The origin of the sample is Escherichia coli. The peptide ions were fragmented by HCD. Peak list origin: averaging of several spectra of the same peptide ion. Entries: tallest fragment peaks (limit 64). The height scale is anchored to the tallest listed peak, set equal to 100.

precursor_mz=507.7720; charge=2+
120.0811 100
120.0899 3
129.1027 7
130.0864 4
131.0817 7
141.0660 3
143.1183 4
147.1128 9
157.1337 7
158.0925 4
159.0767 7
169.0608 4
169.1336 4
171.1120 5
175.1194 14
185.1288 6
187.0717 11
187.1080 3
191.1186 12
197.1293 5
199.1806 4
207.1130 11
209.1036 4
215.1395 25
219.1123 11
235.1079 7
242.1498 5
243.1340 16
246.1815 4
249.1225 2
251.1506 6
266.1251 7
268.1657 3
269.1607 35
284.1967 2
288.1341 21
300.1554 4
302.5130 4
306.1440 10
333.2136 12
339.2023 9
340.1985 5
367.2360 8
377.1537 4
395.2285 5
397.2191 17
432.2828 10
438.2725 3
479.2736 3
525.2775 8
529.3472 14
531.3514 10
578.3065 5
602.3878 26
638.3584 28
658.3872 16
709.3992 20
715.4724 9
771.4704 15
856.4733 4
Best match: ASFALQGAHL
Match probability: 0.99
Modified residues: none
Calculated monoisotopic mass: 1013.5294 Da
Share of listed intensity explained: 54%
Backbone bonds with an ion: 7 of 9
Residues the ladder does not order: A1-S2, H9-L10
Fragment matches: 120.0811 imm F, 131.0817 a2+, 141.0660 b2-H2O+, 157.1337 int. AL-CO, 159.0767 b2+, 185.1288 int. AL, 191.1186 int. FA-CO, 207.1130 int. SF-CO, 209.1036 int. AH, 219.1123 int. FA, 235.1079 int. SF, 242.1498 int. LQ, 251.1506 y2-H2O+, 266.1251 int. GAH, 269.1607 y2+, 288.1341 b3-H2O+, 306.1440 b3+, 340.1985 y3+, 397.2191 y4+, 525.2775 y5+, 638.3584 y6+, 709.3992 y7+, 856.4733 y8+